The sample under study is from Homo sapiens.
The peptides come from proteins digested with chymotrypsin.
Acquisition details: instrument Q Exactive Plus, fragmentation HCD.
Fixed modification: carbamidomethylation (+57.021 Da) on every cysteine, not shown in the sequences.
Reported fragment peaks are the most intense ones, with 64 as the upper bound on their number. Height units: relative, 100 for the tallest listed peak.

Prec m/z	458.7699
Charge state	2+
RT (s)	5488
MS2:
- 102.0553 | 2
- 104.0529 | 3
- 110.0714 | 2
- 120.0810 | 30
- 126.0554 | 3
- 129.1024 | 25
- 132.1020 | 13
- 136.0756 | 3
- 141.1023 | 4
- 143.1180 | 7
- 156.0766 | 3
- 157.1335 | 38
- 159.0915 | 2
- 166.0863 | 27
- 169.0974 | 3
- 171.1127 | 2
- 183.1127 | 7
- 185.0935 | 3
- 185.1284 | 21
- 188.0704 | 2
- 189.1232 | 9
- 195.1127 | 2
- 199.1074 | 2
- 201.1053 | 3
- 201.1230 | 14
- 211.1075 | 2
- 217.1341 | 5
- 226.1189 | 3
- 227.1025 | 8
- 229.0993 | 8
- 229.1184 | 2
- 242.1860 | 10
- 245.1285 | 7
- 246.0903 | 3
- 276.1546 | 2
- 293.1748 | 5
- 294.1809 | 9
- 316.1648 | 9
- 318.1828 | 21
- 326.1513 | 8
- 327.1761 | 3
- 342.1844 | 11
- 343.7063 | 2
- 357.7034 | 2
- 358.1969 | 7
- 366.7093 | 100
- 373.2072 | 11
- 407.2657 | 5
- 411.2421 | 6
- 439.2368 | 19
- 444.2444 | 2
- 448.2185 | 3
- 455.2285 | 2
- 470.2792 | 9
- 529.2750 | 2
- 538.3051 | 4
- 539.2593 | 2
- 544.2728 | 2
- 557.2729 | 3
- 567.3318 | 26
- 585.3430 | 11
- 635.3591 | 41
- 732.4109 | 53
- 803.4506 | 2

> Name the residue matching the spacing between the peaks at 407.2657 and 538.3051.
The peaks are 131.0394 apart, matching methionine (M) with residue mass 131.0405.

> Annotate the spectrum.
366.7093 [y6++] | 732.4109 [y6] | 635.3591 [y5] | 157.1335 [a2] | 120.0810 [Imm-F] | 166.0863 [y1] | 567.3318 [int PPMLK] | 318.1828 [y5++] | 185.1284 [b2] | 439.2368 [int PPML] | 342.1844 [int PML] | 242.1860 [int LK] | 294.1809 [y2] | 470.2792 [int PMLK] | 326.1513 [int PPM] | 229.0993 [int PM] | 358.1969 [y6-NH3++] | 407.2657 [y3] | 538.3051 [y4] | 141.1023 [int AP-CO] | 104.0529 [Imm-M] | 201.1053 [int PM-CO] | 169.0974 [int AP] | 803.4506 [y7] | 195.1127 [int PP]

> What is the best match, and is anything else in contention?
  LAPPMLKF - 99%

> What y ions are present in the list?
y1, y2, y3, y4, y5, y6 and y7.